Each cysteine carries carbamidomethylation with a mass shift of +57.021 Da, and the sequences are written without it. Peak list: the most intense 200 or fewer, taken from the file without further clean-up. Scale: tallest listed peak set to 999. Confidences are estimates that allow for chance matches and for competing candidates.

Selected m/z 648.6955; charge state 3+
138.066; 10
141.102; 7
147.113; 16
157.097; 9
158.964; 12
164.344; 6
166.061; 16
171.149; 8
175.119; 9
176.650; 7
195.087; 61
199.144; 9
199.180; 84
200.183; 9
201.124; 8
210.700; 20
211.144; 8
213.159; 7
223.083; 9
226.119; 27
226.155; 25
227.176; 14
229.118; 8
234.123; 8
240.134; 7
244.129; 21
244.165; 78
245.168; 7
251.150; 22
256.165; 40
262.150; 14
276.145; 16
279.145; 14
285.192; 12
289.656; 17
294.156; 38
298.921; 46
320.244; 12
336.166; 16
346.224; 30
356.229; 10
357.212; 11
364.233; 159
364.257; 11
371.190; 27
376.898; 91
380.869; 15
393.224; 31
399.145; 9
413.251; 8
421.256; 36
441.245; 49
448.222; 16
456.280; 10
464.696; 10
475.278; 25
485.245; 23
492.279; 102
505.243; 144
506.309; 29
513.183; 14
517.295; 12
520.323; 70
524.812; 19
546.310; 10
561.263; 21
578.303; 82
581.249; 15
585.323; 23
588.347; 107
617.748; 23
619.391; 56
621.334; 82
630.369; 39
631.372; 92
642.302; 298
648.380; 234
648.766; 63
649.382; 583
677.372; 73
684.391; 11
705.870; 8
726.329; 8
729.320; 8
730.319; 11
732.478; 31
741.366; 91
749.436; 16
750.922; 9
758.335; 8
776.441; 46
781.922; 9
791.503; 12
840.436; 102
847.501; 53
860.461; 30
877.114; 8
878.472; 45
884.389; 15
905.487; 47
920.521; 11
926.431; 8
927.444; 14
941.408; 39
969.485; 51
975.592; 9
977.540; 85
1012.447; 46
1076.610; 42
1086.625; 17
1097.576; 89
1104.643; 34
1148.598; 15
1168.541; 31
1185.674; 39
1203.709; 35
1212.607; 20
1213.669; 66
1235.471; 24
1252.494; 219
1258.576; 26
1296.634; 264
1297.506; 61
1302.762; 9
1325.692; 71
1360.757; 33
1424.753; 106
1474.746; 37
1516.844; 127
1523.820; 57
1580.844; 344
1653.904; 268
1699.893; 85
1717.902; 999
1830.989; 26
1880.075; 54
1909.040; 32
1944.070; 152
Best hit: LIHGVVLDKEVVHGGM(ox)PK
Estimated confidence: firm
Modified residues: oxidation on M16 | Elemental formula: C87H146N24O24S | Monoisotopic mass: 1943.0663 Da | Matched intensity: 58% | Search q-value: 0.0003 | Protein's organism: Nitrososphaera viennensis | Neutral mass: 1943.065 Da | Order not fixed by the main ion series: G15-M16
Assigned peaks:
- y1, 147.113
- GV internal, 157.097
- VV-CO internal, 171.149
- HG internal, 195.087
- VV internal, 199.144
- a2, 199.180
- a2 isotope, 200.183
- LD-CO internal, 201.124
- VL internal, 213.159
- y2-H2O, 226.155
- b2, 227.176
- LD internal, 229.118
- DK internal, 244.129
- y2, 244.165
- y2 isotope, 245.168
- IH internal, 251.150
- GVV internal, 256.165
- HGV internal, 294.156
- b3-H2O, 346.224
- LDK internal, 357.212
- b3, 364.233
- y7 2+, 371.190
- HGVV internal, 393.224
- HGGM(ox) internal, 399.145
- b4, 421.256
- y5-CH4SO, 441.245
- y4, 448.222
- VLDK internal, 456.280
- y9 2+, 485.245
- y5, 505.243
- b5, 520.323
- y6-CH4SO, 578.303
- b6, 619.391
- y6, 642.302
- y7-CH4SO, 677.372
- b7, 732.478
- y7, 741.366
- y8-CH4SO, 776.441
- y15-H2O 2+, 781.922
- y8, 840.436
- b8, 847.501
- y9-CH4SO, 905.487
- y9, 969.485
- b9, 975.592
- b10-H2O, 1086.625
- y10, 1097.576
- b10, 1104.643
- y11-CH4SO, 1148.598
- b11, 1203.709
- y11, 1212.607
- y12, 1325.692
- y13-CH4SO, 1360.757
- y13, 1424.753
- y15-CH4SO, 1516.844
- y14, 1523.820
- y15, 1580.844
- y16-CH4SO, 1653.904
- y16-H2O, 1699.893
- y16, 1717.902
- y17, 1830.989
- precursor, 1944.070

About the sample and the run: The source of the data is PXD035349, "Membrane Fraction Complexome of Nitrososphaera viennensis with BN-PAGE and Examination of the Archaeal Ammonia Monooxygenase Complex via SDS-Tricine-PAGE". Derived from Nitrososphaera viennensis EN76. Sample details: strain: EN76; material: membrane fraction; medium: freshwater medium with ammonium chloride and pyruvate; setting: continuous bioreactor culture; extract: n-dodecyl-beta-D-maltoside solubilised membrane proteins, gel bands. Digestion: trypsin. For these measurements the instrument was Q Exactive HF. Fragment peaks have been charge-reduced to 1+ wherever their charge could be determined.